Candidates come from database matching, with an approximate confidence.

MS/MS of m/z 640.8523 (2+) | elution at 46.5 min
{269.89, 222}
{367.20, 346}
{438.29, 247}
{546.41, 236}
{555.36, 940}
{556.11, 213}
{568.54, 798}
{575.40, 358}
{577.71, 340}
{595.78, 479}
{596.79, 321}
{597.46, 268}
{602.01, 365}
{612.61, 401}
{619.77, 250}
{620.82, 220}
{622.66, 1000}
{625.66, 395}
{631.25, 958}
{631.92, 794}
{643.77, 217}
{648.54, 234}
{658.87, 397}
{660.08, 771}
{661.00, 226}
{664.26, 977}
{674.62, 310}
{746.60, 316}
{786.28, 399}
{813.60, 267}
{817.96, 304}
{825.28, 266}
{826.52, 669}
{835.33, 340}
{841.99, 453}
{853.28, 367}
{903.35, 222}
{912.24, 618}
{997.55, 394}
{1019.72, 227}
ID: VAIGNPDSVPVGR [0.90]
Modifications: none; Error: +1.2 ppm; Cleavages seen: 3 of 12; Residues whose order the peaks leave open: V1-I3, G4-N5, P6-V9, P10-R13
Ion assignments: 438.29 is b5-NH3; 597.46 is y6-NH3; 631.92 is prec-H2O^2; 826.52 is y8; 853.28 is b9; 997.55 is y10

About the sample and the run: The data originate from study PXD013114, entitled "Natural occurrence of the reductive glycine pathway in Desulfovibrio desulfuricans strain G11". Material from Desulfovibrio falkowii was analysed. Sample details: strain: G11 (DSM 7057); material: cells; medium: heterotrophic (acetate/H2/CO2/sulphate); time: late exponential phase. Protein cleavage by trypsin. Run on LTQ Orbitrap, fragmented with CID. MS2 resolution: low (0.5 m/z tolerance).